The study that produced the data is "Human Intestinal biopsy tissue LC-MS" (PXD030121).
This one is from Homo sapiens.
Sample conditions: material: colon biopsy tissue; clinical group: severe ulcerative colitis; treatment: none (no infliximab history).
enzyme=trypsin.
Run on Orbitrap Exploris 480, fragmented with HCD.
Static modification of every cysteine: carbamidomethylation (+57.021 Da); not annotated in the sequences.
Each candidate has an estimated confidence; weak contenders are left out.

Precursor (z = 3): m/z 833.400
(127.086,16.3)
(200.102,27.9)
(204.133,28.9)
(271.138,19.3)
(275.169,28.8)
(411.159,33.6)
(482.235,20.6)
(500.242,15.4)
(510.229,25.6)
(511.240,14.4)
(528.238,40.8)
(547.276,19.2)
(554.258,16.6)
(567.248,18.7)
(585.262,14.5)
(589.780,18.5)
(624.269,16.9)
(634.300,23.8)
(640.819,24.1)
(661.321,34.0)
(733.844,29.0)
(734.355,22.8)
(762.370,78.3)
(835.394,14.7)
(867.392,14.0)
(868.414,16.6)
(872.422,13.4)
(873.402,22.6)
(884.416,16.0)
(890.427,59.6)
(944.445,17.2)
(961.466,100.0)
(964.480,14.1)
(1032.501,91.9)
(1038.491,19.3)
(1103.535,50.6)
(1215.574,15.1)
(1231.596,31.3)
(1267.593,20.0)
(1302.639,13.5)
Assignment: EAGGGGVGGPGAK(carb)SAAQAAAQTNSNAAGK
Confidence: probable
Mods: carbamylation on K13 | Elemental formula: C99H164N36O40 | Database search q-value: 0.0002 | Species: Homo sapiens | Neutral mass: 2497.178 Da
Fragment matches:
- y2, 204.133
- y3, 275.169
- y6, 547.276
- y7, 661.321
- y8, 762.370
- y9, 890.427
- y10, 961.466
- y11, 1032.501
- y12, 1103.535
- y13, 1231.596
- y14, 1302.639
- b7, 528.238
- b8, 585.262
- b12, 867.392
- b13, 1038.491
- b16, 1267.593
- b16^2+, 634.300
- b18^2+, 733.844
- y9-H2O, 872.422
- y9-NH3, 873.402
- y10-NH3, 944.445
- b6-H2O, 411.159
- b7-H2O, 510.229
- b8-H2O, 567.248
- b9-H2O, 624.269
- b13-NH3^2+, 511.240
- b14-H2O^2+, 554.258
- b15-H2O^2+, 589.780
- a7, 500.242
- internal AQ, 200.102
- internal AAQ, 271.138